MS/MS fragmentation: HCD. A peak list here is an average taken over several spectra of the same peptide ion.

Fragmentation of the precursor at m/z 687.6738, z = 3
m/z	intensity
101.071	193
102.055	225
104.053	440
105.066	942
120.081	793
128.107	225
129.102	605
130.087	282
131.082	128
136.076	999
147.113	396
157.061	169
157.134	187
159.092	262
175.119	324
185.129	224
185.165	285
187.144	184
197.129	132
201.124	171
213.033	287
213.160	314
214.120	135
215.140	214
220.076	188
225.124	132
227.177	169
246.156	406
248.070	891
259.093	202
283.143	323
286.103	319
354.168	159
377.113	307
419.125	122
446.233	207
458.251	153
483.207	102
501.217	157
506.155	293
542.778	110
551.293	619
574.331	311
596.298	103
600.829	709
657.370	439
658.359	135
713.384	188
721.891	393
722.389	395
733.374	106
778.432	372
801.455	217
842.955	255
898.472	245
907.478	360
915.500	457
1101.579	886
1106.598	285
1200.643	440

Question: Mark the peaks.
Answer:
175.119  y1
246.156  y2
446.233  y4
574.331  y5
801.455  y7
915.500  y8
458.251  y8²⁺
1101.579  y9
551.293  y9²⁺
1200.643  y10
600.829  y10²⁺
657.370  y11²⁺
721.891  y12²⁺
778.432  y13²⁺
842.955  y14²⁺
907.478  y15²⁺
248.070  b2
377.113  b3
506.155  b4
898.472  y8-NH3
542.778  y9-NH3²⁺
713.384  y12-NH3²⁺
220.076  a2
185.165  internal-IV-CO
213.160  internal-IV
259.093  internal-EE
419.125  internal-C[Carbamidomethyl]EE
501.217  internal-EELE
102.055  imm. E
159.092  imm. W
722.389  y12²⁺ M+1

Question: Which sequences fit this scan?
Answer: SC[Carbamidomethyl]EELEIVWNNIKAEAR - confident, 99%

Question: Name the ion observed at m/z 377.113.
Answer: At m/z 377.113 the ion is b3, which denotes the first 3 residues (SCE), charge 1+.